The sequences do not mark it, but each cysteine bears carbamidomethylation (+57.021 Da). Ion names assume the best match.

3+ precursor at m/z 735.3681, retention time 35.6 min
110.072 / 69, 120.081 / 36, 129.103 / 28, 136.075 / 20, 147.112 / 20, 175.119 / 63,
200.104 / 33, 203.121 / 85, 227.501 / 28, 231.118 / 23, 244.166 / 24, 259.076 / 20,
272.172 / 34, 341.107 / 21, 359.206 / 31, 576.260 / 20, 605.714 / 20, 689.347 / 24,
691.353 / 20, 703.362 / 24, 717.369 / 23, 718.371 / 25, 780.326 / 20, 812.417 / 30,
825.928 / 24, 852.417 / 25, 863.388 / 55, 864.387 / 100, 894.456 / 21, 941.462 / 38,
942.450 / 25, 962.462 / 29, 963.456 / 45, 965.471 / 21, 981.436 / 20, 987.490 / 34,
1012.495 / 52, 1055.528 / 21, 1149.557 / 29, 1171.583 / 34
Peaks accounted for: y(1) +R 175.12 | y(6) 812.42 | y(7) +E 941.46 | y(8) +A 1012.50 | y(9) +H 1149.56 | y(13)++ 825.93 | y(14)++ +H 894.46 | y(16)++ +AD 987.49 | b(2) +MV 231.12 | b(8) 942.45 | b(9) +L 1055.53 | a(2) 203.12 | immonium H 110.07 | immonium F 120.08
Potential peptides: {"MVADHLQFLHAECHNIIR": "firm, 99%"}
Modified residues: only the fixed ones
Molecular formula: C96H150N30O26S2
Calculated mass: 2203.0779 Da
Explained intensity: 42%
Backbone bonds with an ion: 9 of 17
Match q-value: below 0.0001
From protein: Cullin-2 (CUL2, Q08DE9)
Position in protein: 270-287
Species: Bos taurus
Measured neutral mass: 2203.082 Da
Order not shown by the fragments: M1-V2, A3-D4, L6-F8, C13-I17

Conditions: Material from Bos taurus was analysed. Sample conditions: strain: Holstein; material: rumen epithelium. Cleaved with trypsin. Note that the data were acquired on Q Exactive HF with HCD fragmentation.